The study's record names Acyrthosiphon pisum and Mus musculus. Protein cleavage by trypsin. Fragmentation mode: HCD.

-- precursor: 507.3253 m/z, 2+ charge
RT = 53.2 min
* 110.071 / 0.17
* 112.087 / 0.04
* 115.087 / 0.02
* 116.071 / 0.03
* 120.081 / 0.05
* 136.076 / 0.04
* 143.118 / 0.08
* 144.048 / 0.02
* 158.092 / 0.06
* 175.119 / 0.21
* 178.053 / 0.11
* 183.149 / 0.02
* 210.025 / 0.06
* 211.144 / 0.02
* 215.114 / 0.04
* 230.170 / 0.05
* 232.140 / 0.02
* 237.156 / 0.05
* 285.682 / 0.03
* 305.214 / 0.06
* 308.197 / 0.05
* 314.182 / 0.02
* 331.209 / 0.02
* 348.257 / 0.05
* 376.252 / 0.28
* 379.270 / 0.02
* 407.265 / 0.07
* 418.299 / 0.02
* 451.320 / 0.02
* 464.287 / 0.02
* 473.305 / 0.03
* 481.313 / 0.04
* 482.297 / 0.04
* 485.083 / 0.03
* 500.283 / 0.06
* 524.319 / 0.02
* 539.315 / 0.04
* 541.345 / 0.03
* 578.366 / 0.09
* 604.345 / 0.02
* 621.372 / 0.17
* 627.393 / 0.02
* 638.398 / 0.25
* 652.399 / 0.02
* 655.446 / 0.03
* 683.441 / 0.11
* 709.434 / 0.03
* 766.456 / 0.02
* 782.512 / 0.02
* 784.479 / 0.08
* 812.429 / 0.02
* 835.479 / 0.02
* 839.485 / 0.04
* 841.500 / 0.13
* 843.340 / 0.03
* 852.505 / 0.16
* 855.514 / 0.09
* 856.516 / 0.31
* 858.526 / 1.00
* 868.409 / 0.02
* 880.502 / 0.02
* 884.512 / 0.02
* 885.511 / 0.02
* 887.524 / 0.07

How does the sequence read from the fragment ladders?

Precursor m/z = 507.3253, charge = 2+, neutral mass = 1012.636 Da.

The y series goes from the C-terminus, and its starting value is water plus a proton (19.018):
y1 175.119: +156.101 = R
y2 232.140: +57.021 = G
y3 331.209: +99.069 = V
y5 541.345: +210.136 = maybe L/I + P; order not shown
y6 638.398: +97.053 = P
MH+ minus the last y ion: 375.25 = A with the terminal +304.21

b ladder, read from the N-terminal end, beginning with a proton (1.007):
b1 376.252: +375.245 = A with the terminal +304.21
b2 473.305: +97.053 = P
b4 683.441: +210.136 = maybe L/I + P; order not shown
b5 782.512: +99.071 = V
Remainder from the last b ion to MH+ minus water: 213.12 = maybe G + R, or N + V; order not shown

These steps get as far as [TMTpro]-AP{210.136}VGR, leaving the gaps open.

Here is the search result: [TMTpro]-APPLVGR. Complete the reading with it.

210.136 = PL (calculated 210.137)
Its calculated mass is 1012.635 Da, and the precursor gives 1012.636.

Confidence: fairly confident
Peaks accounted for:
112.087: imm R-NH3
158.092: y1-NH3
175.119: y1
215.114: y2-NH3
232.140: y2
305.214: cleaved tag
308.197: int PPL
314.182: y3-NH3
331.209: y3
348.257: a1
376.252: b1
407.265: int PPLV
464.287: int PPLVG
473.305: b2
524.319: y5-NH3
541.345: y5
621.372: y6-NH3
638.398: y6
655.446: a4
683.441: b4
782.512: b5